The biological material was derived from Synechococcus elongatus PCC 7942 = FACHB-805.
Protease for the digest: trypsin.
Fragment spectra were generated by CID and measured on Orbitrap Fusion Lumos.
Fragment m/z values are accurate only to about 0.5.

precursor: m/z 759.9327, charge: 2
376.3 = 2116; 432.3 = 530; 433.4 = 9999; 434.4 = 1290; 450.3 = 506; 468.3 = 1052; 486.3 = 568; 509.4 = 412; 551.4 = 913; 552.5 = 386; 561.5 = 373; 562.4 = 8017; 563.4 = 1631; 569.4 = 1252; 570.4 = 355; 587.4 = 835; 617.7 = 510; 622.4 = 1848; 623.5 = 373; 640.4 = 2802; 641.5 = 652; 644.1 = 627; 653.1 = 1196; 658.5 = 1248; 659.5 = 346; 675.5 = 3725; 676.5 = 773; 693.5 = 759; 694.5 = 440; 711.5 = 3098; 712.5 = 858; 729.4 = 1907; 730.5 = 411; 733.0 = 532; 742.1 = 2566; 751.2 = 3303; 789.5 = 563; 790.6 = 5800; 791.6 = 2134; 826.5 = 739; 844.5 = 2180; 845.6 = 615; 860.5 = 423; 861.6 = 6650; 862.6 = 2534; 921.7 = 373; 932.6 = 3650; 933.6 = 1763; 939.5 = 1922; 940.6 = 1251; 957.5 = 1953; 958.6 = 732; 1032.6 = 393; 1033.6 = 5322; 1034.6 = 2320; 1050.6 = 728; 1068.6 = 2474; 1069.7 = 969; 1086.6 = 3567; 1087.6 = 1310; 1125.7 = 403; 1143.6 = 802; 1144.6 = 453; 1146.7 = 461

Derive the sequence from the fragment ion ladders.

Given a precursor m/z of 759.9327 and a charge of 2+, the neutral mass equals 1517.851 Da.

Reading the y ions from the C-terminus, with water plus a proton (19.018) as the start:
y1 376.3: +357.3 = K(+229.16)
y2 433.4: +57.1 = G
y3 562.4: +129.0 = E
y4 675.5: +113.1 = L/I
y5 790.6: +115.1 = D
y6 861.6: +71.0 = A
y7 932.6: +71.0 = A
y8 1033.6: +101.0 = T
y9 1146.7: +113.1 = L/I
MH+ - last y ion: 372.2 = a gap consistent with W + W

The b-ion series, read from the N-terminus, with a start of 1.007 (one proton):
b? 486.3: +485.3 = a gap consistent with K(+229.16) + Q
b? 587.4: +101.1 = T
b? 729.4: +142.0 = a gap consistent with A + A
b? 844.5: +115.1 = D
b? 957.5: +113.0 = L/I
b? 1086.6: +129.1 = E
b? 1143.6: +57.0 = G
Difference between MH+ less water and the last b ion: 357.2 = K(+229.16)

These steps get as far as <372.2>LTAADLEGK[TMT6plex], leaving the gaps open. I and L are not distinguished.

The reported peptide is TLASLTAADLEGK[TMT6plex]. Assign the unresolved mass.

372.2 Da is TLAS, whose residues add up to 372.201.
Peptide mass: 1517.850 Da (calculated).

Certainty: 99%
Peak identities: y1 (376.3) | y2 (433.4) | y3 (562.4) | y4 (675.5) | y5 (790.6) | y6 (861.6) | y7 (932.6) | y8 (1033.6) | y9 (1146.7) | y11²⁺ (653.1) | b5 (486.3) | b6 (587.4) | b8 (729.4) | b9 (844.5) | b10 (957.5) | b11 (1086.6) | b12 (1143.6) | b5-H2O (468.3) | b6-H2O (569.4) | b7-H2O (640.4) | b8-H2O (711.5) | b9-H2O (826.5) | b10-H2O (939.5) | b11-H2O (1068.6) | b12-H2O (1125.7) | b7 or y4-NH3 (658.5) | precursor-H2O²⁺ (751.2) | y2+i (434.4) | y3+i (563.4) | b7-H2O+i (641.5) | y4+i (676.5) | b8-H2O+i (712.5) | b8+i (730.5) | y5+i (791.6) | b9+i (845.6) | y6+i (862.6) | y7+i (933.6) | b10-H2O+i (940.6) | b10+i (958.6) | y8+i (1034.6) | b11-H2O+i (1069.7) | b11+i (1087.6) | b12+i (1144.6)